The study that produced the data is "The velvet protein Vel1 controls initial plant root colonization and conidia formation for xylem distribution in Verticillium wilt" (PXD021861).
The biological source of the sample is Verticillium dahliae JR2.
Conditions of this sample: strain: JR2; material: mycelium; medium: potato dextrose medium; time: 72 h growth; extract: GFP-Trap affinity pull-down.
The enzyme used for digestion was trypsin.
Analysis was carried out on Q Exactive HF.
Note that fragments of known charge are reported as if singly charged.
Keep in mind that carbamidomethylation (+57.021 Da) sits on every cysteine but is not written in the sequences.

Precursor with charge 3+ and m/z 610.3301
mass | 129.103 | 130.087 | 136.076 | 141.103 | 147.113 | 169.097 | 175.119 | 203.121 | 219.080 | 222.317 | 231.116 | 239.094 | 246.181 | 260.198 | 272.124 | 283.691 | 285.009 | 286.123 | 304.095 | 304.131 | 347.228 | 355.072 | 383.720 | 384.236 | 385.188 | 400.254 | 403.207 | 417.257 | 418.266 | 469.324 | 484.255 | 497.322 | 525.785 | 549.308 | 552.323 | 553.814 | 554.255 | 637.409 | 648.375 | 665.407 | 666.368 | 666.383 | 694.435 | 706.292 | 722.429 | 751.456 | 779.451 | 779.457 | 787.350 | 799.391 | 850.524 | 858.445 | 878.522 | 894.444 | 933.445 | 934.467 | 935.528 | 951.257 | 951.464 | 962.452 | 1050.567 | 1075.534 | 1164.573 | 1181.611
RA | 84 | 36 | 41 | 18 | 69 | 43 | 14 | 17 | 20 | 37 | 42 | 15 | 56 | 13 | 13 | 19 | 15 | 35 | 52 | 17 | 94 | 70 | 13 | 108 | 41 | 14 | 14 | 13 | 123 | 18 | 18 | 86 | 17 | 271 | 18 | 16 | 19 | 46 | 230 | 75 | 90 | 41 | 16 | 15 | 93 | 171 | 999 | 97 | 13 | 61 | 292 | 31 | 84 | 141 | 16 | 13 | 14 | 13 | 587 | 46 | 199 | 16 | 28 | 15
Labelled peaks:
y1 147.11
y2 246.18
y3 347.23
y4 418.27
y5 549.31
y6 648.38
y8 894.44
y9 951.46
y12 1164.57
y17^2+ 858.45
b3 384.24
b4 497.32
b6 665.41
b7 722.43
b8 779.45
b9 878.52
b11 1050.57
b11^2+ 525.79
b12 1181.61
y1-H2O 129.10
y1-NH3 130.09
y4-H2O 400.25
y9-H2O 933.45
a4 469.32
a6 637.41
a7 694.44
a8 751.46
a9 850.52
PA-CO internal 141.10
PA internal 169.10
MV-CO internal 203.12
MV internal 231.12
VGD internal 272.12
MAT-H2O internal 286.12
GDM internal 304.10
MAT internal 304.13
Call: LNRLPAGGVGDMVMATVK
Estimated probability: 99%
Next best: nothing close
Chemical formula: C78H137N23O23S2 | Theoretical neutral mass: 1827.9699 Da | Bond coverage: 15 of 17 | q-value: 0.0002 | Protein match: 60S ribosomal protein L23 (BJF96_g9557, A0A2J8CPS8) | Protein's organism: Verticillium dahliae | Neutral mass: 1827.968 Da | Order taken from the database: N2-R3, P5-A6